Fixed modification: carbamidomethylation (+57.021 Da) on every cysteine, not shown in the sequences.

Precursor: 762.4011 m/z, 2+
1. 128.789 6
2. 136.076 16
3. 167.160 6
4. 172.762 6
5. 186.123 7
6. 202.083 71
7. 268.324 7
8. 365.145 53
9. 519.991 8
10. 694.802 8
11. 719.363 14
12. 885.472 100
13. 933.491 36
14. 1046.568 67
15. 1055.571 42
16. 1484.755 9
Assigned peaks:
- 719.363: y6
- 933.491: y8
- 1046.568: y9
- 202.083: b2
- 365.145: b3
- 136.076: Y immonium
Peptide matches:
* SNYILTLTQLDDK: 90%
Mods: none
Calculated monoisotopic mass: 1522.7879 Da
Share of listed intensity explained: 57%
Bonds covered: 5 of 12
Protein match: DNA repair endonuclease XPF (LOC113497252, A0A7E5VW12)
Protein positions: 468-480
Organism: Trichoplusia ni

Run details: Organisms in this study: Spodoptera frugiperda and Trichoplusia ni. Sample conditions: strain: High Five; material: cells; extract: tryptic peptides, high pH reversed-phase prefractionated; method: MaxQuant Andromeda peak list, HCD FTMS. Protease used: trypsin. Multiply charged fragments may be listed at their singly charged m/z, since the data were charge-deconvoluted.